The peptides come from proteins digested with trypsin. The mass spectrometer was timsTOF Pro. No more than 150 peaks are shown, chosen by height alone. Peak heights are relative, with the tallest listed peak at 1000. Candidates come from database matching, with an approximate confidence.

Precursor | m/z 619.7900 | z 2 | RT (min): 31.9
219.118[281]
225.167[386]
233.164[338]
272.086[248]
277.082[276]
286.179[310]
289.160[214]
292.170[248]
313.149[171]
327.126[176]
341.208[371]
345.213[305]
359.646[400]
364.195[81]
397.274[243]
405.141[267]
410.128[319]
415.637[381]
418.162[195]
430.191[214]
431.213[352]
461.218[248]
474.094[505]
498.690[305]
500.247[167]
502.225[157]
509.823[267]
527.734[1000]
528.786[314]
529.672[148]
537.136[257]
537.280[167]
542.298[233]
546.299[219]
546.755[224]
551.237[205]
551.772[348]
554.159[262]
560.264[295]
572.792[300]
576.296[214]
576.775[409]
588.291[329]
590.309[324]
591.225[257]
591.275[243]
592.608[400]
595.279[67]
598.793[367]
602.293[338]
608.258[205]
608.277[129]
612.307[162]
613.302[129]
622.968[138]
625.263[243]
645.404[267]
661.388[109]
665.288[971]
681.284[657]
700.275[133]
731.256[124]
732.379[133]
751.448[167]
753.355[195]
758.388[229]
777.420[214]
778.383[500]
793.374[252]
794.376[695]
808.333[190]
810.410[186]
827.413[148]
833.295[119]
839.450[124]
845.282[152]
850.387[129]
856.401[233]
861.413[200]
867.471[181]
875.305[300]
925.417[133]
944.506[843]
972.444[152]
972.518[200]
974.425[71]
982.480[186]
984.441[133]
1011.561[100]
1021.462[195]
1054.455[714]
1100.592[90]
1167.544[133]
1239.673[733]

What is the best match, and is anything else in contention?
AIEM[+15.9949]LGGEMGSK
Certainty: 0.98

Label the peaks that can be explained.
y6 (608.277), y7 (665.288), y8 (778.383), y9 (925.417), y10 (1054.455), y10++ (527.734), y11 (1167.544), b4 (461.218), y9-CH4SO (861.413), b6-H2O (613.302), a3 (286.179)

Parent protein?
Fumarate hydratase class II (fumC, Q9A6I5), residues 114 to 125.